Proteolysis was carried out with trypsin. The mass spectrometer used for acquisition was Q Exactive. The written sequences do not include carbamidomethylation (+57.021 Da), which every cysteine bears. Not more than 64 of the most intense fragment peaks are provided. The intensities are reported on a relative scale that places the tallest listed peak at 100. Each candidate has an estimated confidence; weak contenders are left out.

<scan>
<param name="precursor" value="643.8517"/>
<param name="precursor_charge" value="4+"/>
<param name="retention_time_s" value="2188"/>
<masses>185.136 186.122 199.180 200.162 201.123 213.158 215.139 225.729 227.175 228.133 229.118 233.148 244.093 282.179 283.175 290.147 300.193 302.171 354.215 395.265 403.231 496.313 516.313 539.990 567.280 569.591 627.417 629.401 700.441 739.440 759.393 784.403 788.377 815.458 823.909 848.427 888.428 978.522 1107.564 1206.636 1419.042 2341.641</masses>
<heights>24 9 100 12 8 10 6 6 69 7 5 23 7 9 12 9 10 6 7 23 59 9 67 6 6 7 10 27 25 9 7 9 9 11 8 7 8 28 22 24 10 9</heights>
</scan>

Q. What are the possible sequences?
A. LLAPGKVSEDDKLVEYDALLLDR (firm, 99%)

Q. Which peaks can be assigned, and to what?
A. int. GK 186.122, a2 199.180, int. VE-CO 201.123, int. LV 213.158, b2 227.175, int. VE 229.118, b6-NH3++ 282.179, int. PGK 283.175, y2 290.147, int. APGK 354.215, b4 395.265, y3 403.231, y4 516.313, y5 629.401, y6 700.441, y7 815.458, y8 978.522, y9 1107.564, y10 1206.636